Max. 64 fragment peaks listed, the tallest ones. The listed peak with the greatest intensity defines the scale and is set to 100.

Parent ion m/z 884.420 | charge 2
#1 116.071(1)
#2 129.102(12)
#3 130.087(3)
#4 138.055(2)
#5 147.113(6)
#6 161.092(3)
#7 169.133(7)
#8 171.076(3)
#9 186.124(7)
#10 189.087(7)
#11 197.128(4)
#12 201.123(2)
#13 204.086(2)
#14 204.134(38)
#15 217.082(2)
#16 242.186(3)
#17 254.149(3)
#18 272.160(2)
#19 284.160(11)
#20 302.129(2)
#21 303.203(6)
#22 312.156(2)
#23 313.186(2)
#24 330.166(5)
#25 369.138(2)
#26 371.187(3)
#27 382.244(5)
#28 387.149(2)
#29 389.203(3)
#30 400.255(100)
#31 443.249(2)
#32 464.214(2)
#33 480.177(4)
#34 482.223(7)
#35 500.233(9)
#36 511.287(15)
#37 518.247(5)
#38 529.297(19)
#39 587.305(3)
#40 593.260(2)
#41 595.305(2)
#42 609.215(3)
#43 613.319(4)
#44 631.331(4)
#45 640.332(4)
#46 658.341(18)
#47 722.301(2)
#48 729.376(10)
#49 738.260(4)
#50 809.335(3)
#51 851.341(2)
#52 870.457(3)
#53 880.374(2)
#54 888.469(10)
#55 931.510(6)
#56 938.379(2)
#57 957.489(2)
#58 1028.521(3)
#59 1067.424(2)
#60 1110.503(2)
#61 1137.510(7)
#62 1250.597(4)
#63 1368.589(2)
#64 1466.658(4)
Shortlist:
1. STISEIKEC(triox)AEEPVGK: very likely, 90%
Mods: trioxidation on C9; Monoisotopic mass: 1766.8244 Da; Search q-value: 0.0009; Protein's organism: Mus musculus; Observed mass: 1766.825 Da
What each peak is: y1 at 147.113 | y2 at 204.134 | y3 at 303.203 | y4 at 400.255 | y5 at 529.297 | y6 at 658.341 | y7 at 729.376 | y8 at 880.374 | y10 at 1137.510 | y11 at 1250.597 | y13 at 1466.658 | b2 at 189.087 | b4 at 389.203 | b5 at 518.247 | b6 at 631.331 | b8 at 888.469 | b10 at 1110.503 | b12 at 1368.589 | y1-H2O at 129.102 | y1-NH3 at 130.087 | y2-H2O at 186.124 | y4-H2O at 382.244 | y5-H2O at 511.287 | y6-H2O at 640.332 | b2-H2O at 171.076 | b3-H2O at 284.160 | b5-H2O at 500.233 | b6-H2O at 613.319 | b8-H2O at 870.457 | a2 at 161.092 | internal-PV-CO at 169.133 | internal-PV at 197.128 | internal-IS at 201.123 | internal-SE at 217.082 | internal-IK at 242.186 | internal-PVG at 254.149 | internal-ISE-H2O at 312.156 | internal-ISE at 330.166 | internal-ISEI at 443.249 | internal-KEC(triox)A at 480.177

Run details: Species sampled: Mus musculus. Recorded for this sample: genotype: wild type; material: kidney; extract: integral membrane fraction (carbonate-extracted); time: adult. The proteins underwent trypsin digestion.